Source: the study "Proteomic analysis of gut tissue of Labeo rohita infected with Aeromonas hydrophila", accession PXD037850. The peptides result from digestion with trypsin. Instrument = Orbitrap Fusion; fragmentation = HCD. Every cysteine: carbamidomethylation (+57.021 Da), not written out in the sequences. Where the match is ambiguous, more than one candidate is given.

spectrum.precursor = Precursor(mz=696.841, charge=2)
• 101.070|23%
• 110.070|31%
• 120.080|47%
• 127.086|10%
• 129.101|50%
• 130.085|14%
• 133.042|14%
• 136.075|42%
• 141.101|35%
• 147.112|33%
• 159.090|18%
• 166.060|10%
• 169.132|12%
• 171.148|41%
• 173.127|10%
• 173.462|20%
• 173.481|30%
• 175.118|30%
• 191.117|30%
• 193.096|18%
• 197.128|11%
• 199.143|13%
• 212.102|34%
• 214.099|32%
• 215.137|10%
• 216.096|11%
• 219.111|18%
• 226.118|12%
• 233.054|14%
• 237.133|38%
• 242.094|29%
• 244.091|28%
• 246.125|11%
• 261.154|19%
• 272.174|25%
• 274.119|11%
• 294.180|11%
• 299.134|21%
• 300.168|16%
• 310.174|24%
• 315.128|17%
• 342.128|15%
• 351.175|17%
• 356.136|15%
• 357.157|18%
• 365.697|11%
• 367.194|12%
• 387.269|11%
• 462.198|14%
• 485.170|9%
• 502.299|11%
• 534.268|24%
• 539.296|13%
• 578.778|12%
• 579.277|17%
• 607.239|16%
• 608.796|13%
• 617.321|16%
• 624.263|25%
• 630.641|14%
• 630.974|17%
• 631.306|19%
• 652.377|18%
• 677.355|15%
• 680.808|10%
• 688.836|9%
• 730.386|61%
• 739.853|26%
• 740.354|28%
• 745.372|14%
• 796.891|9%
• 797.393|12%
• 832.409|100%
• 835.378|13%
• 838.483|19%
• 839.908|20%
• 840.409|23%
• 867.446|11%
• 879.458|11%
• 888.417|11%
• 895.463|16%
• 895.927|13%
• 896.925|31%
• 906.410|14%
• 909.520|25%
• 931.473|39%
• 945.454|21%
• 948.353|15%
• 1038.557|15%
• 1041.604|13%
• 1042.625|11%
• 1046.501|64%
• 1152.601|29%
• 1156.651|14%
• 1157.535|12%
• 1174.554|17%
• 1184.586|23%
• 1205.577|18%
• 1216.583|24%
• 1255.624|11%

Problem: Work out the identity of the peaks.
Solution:
y7	832.409
y9	1046.501
imm. F	120.080
y8	931.473
y1	175.118
a2	191.117
imm. Q	101.070
b2	219.111
y10	1174.554
y10-NH3(2+)	579.277
internal AQD	315.128
y5	617.321
y6	745.372
b4	462.198
y10-NH3	1157.535
y10-H2O(2+)	578.778
y3	387.269
y4	502.299

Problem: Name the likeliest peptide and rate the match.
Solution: FAQDVSQDDLVR
Assignment confidence: 99%

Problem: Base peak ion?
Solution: m/z 832.409, ion y7, the last 7 residues (SQDDLVR), charge 1+.